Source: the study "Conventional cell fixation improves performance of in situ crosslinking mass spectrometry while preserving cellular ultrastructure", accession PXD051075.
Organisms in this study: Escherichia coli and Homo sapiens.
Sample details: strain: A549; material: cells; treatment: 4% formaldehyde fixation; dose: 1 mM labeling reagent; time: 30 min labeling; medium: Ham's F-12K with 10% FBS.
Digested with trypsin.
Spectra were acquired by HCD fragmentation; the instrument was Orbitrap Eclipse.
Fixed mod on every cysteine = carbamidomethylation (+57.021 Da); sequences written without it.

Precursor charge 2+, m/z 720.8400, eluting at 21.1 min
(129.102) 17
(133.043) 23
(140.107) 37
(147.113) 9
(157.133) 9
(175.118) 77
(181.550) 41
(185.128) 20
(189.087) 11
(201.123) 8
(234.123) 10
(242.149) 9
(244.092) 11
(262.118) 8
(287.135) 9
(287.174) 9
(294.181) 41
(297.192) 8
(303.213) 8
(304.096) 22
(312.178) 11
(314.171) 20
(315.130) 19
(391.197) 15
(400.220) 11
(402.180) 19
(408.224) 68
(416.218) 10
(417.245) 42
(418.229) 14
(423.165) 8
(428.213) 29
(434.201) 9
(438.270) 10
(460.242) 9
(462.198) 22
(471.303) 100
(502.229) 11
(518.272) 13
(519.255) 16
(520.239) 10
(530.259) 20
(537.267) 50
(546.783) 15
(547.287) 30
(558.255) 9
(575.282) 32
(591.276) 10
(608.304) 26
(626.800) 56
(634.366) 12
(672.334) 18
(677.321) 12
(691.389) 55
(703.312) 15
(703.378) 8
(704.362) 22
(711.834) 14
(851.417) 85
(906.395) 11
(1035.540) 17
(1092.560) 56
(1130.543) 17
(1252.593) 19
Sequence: STCGK[Propionyl]CGYPAKR
Confidence in the match: good
PTMs: propionylation on K5
Chemical formula: C59H97N19O19S2
Bond coverage: 10 of 11
Protein's organism: Homo sapiens
Measured neutral mass: 1439.665 Da
Annotation: 175.118 y1 | 303.213 y2 | 471.303 y4 | 634.366 y5 | 691.389 y6 | 851.417 y7 | 1035.540 y8 | 518.272 y8++ | 1092.560 y9 | 546.783 y9++ | 1252.593 y10 | 626.800 y10++ | 677.321 y11++ | 189.087 b2 | 711.834 precursor-H2O++ | 297.192 internal PAK | 402.180 internal CGK[Propionyl] | 133.043 imm. C(cam)